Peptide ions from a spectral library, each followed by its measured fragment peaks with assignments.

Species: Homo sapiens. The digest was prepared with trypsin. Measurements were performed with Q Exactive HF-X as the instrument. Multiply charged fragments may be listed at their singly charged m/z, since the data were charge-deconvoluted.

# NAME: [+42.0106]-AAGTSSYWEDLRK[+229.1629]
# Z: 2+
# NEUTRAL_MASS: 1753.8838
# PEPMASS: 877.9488
#m/z, Height, annotation
101.0708, 3, 
110.0712, 11, 
136.0757, 7, Y immonium
158.0921, 3, 
159.0764, 4, internal-GT
159.0917, 10, W immonium
171.0765, 6, 
173.1493, 3, 
175.1188, 10, 
176.1594, 3, 
185.0920, 28, b2
188.1593, 3, 
202.1183, 3, 
212.1030, 6, internal-AGT-H2O
230.1132, 3, internal-AGT
230.1700, 63, intact tag
240.0975, 3, 
242.1134, 29, b3
248.1799, 4, 
253.1653, 3, 
288.2030, 12, 
297.1553, 5, 
299.1346, 4, 
315.1659, 6, a4
325.1505, 12, b4-H2O
343.1612, 20, b4
343.2539, 2, 
350.1482, 3, internal-YW
368.1559, 3, 
371.1379, 2, 
376.2754, 36, y1
394.1713, 7, 
412.1823, 11, b5-H2O
463.1934, 3, 
481.2031, 10, 
487.3324, 15, 
491.3413, 5, 
499.2142, 7, b6-H2O
515.3492, 4, y2-NH3
532.3757, 3, y2
628.4329, 7, y3-NH3
645.4607, 98, y3
743.4604, 8, y4-NH3
760.4870, 11, y4
856.4359, 4, 
869.4443, 11, 
872.5045, 9, y5-NH3
889.5275, 7, y5
1058.5833, 7, y6-NH3
1075.6095, 22, y6
1238.6709, 11, y7
1309.6766, 2, 
1325.7014, 9, y8
1380.6191, 3, 
1395.7021, 4, y9-NH3
1398.6332, 12, 
1412.7371, 10, y9
1514.7842, 11, 
1570.8073, 9, y11
1580.7352, 5, 
1597.7626, 58, 
1642.8435, 15, 
1755.8898, 100, 
2376.3594, 6, 
//
Estimated probability: 99%

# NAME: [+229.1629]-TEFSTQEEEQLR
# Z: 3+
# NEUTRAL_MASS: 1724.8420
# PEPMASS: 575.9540
#m/z, Height, annotation
101.0708, 20, Q immonium
102.0548, 37, E immonium
110.0712, 40, 
112.0868, 12, R-NH3 immonium
116.0704, 8, 
120.0807, 50, F immonium
136.0756, 74, 
146.0599, 11, 
158.0923, 22, y1-NH3
175.1189, 100, y1
185.1647, 18, 
195.1491, 29, 
215.1389, 41, 
223.1440, 14, 
230.1700, 74, intact tag
233.0917, 11, 
241.0817, 15, 
243.1339, 19, 
245.0767, 12, 
248.1804, 14, 
250.1185, 39, 
262.1511, 75, 
279.0792, 19, 
288.2029, 35, y2
331.2180, 9, b1
343.2536, 10, 
358.1602, 16, 
376.2752, 28, 
416.2612, 14, y3
417.2202, 35, 
460.2603, 66, b2
471.3125, 15, 
500.3554, 8, 
512.2930, 10, 
532.2468, 22, 
532.2925, 9, 
545.3041, 17, y4
579.3339, 12, a3
583.3306, 15, 
607.3280, 33, b3
645.3312, 10, 
646.3337, 12, 
673.8773, 10, 
674.3436, 24, y5
676.3496, 25, b4-H2O
694.3604, 25, b4
746.5071, 11, 
777.3973, 10, b5-H2O
793.4028, 26, 
803.3882, 36, y6
810.3284, 8, 
875.5495, 11, 
889.4880, 15, 
895.4133, 19, 
907.4265, 9, 
908.4290, 33, 
914.4215, 14, y7-NH3
988.6342, 17, 
1037.4678, 13, 
1053.5944, 14, 
1150.6316, 28, 
1153.6694, 15, 
1231.7197, 37, 
1447.7954, 38, 
//
Estimated probability: 99%